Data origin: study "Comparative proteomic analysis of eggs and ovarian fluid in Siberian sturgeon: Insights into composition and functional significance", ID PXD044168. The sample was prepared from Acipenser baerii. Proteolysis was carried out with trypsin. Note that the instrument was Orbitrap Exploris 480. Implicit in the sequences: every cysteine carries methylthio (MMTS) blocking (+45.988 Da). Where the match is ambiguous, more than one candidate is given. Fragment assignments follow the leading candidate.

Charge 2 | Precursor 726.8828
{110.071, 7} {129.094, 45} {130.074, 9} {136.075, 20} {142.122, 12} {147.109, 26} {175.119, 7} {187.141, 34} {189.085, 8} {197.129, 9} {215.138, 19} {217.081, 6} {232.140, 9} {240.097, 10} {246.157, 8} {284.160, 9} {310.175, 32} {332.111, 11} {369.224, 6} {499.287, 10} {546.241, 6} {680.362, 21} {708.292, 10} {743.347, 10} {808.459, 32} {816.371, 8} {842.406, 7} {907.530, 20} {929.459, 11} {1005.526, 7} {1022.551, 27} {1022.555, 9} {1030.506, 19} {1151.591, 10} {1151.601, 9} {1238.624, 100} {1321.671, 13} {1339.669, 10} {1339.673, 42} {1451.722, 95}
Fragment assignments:
- y2, 310.175
- y5, 680.362
- y6, 808.459
- y7, 907.530
- y8, 1022.551
- y9, 1151.591
- y10, 1238.624
- y11, 1339.673
- b2, 215.138
- b5, 546.241
- b9, 1030.506
- y8-NH3, 1005.526
- y11-H2O, 1321.671
- b2-H2O, 197.129
- b3-H2O, 284.160
- a2, 187.141
- internal TS, 189.085
- internal SE, 217.081
- internal SED, 332.111
- internal KEQI, 499.287
- Imm-Y, 136.075
ID: LTSEDVKEQIYK, probability 99%
Precursor mass error: +0.2 ppm | Bonds covered: 9 of 11 | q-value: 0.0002 | Observed mass: 1451.751 Da | Residues the ladder does not order: E8-Q9, Y11-K12